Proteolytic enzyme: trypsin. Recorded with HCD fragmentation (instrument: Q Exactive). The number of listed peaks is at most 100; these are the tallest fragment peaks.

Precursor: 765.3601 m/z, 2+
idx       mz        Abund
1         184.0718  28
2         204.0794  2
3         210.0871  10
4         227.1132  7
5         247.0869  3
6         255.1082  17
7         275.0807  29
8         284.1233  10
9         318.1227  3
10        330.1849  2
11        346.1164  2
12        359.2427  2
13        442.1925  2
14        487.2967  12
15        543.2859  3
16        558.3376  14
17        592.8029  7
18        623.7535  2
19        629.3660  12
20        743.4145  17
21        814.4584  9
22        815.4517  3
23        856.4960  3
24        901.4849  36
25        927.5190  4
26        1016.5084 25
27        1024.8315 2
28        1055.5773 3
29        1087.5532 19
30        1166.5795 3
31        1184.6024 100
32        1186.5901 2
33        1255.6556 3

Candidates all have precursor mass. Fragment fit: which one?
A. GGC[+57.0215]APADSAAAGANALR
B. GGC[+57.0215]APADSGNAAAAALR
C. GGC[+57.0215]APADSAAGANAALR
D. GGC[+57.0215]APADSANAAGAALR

D = GGC[+57.0215]APADSANAAGAALR.

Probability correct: 0.99
Annotated peaks: 359.2427 (y3) | 487.2967 (y5) | 558.3376 (y6) | 629.3660 (y7) | 743.4145 (y8) | 814.4584 (y9) | 901.4849 (y10) | 1016.5084 (y11) | 1087.5532 (y12) | 1184.6024 (y13) | 592.8029 (y13^2) | 1255.6556 (y14) | 275.0807 (b3) | 346.1164 (b4) | 1166.5795 (y13-18) | 247.0869 (a3) | 318.1227 (a4) | 284.1233 (PAD internal) | 442.1925 (PADSA internal)